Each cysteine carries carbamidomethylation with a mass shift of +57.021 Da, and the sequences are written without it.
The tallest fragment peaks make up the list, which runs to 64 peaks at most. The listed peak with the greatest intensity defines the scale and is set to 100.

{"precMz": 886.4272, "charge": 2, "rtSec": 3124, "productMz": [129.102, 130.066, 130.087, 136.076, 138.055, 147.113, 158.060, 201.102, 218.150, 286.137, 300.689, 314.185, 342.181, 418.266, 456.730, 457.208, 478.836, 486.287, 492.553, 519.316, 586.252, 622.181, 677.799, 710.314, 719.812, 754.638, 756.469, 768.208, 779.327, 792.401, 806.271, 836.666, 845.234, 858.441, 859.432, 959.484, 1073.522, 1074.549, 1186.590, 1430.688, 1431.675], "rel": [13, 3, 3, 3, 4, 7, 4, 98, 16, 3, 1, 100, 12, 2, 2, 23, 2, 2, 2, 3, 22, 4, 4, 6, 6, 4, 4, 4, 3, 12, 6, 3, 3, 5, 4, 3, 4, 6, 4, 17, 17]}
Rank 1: [+42.0106]-WLDELNTHSDTTVAK
ID confidence: strong
Chemical formula: C77H118N20O28; Error: -1.5 ppm; Cleavages seen: 10 of 14; From protein: Ras-related protein RABA5c (RABA5C, P28187); Species: Arabidopsis thaliana; Order not fixed by the main ion series: W1-L2, H8-D10, T12-V13
Identified fragments:
  129.102 y1-18
  130.087 y1-17
  147.113 y1
  201.102 a1
  218.150 y2
  314.185 a2
  342.181 b2
  418.266 y4
  457.208 b3
  519.316 y5
  586.252 b4
  677.799 b11^2
  719.812 b12-17^2
  858.441 y8
  959.484 y9
  1073.522 y10
  1430.688 y13

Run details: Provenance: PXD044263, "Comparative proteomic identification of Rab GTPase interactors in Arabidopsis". Sample organism: Arabidopsis thaliana. Liquid-grown seedling roots treated with NAA; DTSSP crosslinking, microsome solubilisation in CHAPS, anti-GFP magnetic bead co-IP; short SDS-PAGE, in-gel trypsin digestion; C18 nanoLC 60 min gradient, Q Exactive HF, top-12 HCD. Sample details: strain: Col-0; material: roots; treatment: naphthyl acetic acid; dose: 5 µM; time: 3 days after treatment (17 days growth); medium: 0.3x Murashige and Skoog, 1% sucrose, liquid; extract: anti-GFP co-immunoprecipitation of crosslinked microsomes. Cleavage enzyme: trypsin.